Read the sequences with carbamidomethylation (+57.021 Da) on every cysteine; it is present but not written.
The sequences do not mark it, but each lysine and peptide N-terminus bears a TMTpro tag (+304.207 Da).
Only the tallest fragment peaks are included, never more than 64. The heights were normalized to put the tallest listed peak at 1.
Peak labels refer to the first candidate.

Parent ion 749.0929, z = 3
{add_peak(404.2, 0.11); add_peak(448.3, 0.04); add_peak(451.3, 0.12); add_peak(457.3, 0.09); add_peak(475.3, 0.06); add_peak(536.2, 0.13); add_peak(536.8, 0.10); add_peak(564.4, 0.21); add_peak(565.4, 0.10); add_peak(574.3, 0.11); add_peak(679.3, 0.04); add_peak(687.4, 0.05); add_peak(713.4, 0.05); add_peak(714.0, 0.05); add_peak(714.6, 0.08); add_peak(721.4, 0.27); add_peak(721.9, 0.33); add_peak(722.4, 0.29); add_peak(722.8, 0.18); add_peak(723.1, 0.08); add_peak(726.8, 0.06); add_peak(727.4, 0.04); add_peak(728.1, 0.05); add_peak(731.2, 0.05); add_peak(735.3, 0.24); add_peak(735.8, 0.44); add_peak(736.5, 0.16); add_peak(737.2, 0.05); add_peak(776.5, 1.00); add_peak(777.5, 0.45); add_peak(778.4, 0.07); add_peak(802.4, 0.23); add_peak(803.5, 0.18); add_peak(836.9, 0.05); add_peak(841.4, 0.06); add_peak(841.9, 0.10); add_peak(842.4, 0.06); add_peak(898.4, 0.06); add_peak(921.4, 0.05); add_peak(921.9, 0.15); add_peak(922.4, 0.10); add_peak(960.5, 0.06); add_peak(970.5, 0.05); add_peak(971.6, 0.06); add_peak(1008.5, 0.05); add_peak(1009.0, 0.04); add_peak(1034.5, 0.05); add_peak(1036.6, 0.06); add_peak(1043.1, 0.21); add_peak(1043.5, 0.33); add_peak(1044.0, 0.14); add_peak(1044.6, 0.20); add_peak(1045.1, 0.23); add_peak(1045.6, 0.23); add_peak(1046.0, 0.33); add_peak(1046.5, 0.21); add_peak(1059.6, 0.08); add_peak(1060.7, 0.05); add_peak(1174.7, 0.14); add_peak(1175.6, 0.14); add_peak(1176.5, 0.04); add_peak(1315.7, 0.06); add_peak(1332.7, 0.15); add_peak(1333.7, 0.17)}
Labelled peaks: y1 (451.3), y2 (564.4), y3 (679.3), y4 (776.5), y6 (970.5), y7^2 (536.2), y11^2 (722.4), y15^2 (921.9), b1 (404.2), b2 (475.3), b3 (574.3), b4 (687.4), b5 (802.4), b7 (960.5), b8 (1059.6), b9 (1174.7), b11 (1332.7), b12^2 (735.8), b14^2 (841.9), y11-18^2 (713.4), b2-18 or y5^2 (457.3), y2 isotope (565.4), y4 isotope (777.5), b8 isotope (1060.7)
Likeliest peptide: VAVLDTGVDTGHPDLK
Chance of being right: 0.99
Not ruled out: none in contention
Modified residues: only the fixed ones | Chemical formula: C87[13C]14H167N21[15N]4O31 | Monoisotopic mass: 2244.2611 Da | Intensity explained: 46% | From protein: Putative secreted peptidase (KY5_2507c, A0A291Q7P9) | Position in protein: 223-238

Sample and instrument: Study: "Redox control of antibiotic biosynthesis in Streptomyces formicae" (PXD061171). The sample was taken from Streptomyces formicae. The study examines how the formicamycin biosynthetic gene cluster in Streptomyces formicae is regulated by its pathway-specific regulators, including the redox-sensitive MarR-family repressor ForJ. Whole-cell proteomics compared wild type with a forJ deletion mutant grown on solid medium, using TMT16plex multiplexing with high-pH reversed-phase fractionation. Digestion: trypsin. Run on Orbitrap Eclipse, fragmented with CID. Fragment m/z values are accurate only to about 0.5.